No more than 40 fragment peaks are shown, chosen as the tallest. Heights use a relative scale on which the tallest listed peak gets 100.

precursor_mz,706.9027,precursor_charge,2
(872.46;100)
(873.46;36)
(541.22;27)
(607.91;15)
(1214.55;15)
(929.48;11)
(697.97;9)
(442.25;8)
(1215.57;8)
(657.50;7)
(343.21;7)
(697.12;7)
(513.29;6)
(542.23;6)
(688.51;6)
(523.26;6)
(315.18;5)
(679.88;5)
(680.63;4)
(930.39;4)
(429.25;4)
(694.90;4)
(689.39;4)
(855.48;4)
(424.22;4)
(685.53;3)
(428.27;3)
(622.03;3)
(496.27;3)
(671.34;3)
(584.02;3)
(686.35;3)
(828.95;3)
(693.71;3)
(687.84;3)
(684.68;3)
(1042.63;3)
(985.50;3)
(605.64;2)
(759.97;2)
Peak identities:
872.46	y8
985.50	y9 +I
1042.63	y10 +G
1214.55	y12 +N[Deamidated]G
607.91	y12^2
657.50	y13^2 +V
428.27	b5
541.22	b6 +I
855.48	y8-NH3
523.26	b6-H2O
343.21	a4
513.29	a6
697.97	precursor-H2O^2
542.23	b6 isotope
873.46	y8 isotope
1215.57	y12 isotope
First choice: VVN[Deamidated]GGIPETTALLK
Probability: 90%
PTMs: deamidation on N3 | Calculated monoisotopic mass: 1411.7922 Da | Error: -1.0 ppm | Share of listed intensity explained: 72% | Bond coverage: 5 of 13 | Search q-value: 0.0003 | Precursor neutral mass: 1411.791 Da | Residues whose order the peaks leave open: N3-G4, P7-K14

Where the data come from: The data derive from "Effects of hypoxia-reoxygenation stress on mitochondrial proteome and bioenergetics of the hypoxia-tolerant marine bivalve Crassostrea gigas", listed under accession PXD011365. In terms of species, the sample is from Magallana gigas. Sample details: material: gill mitochondria; extract: phosphoprotein-enriched mitochondrial proteins. The protease here was trypsin. Fragment m/z values are accurate only to about 0.5.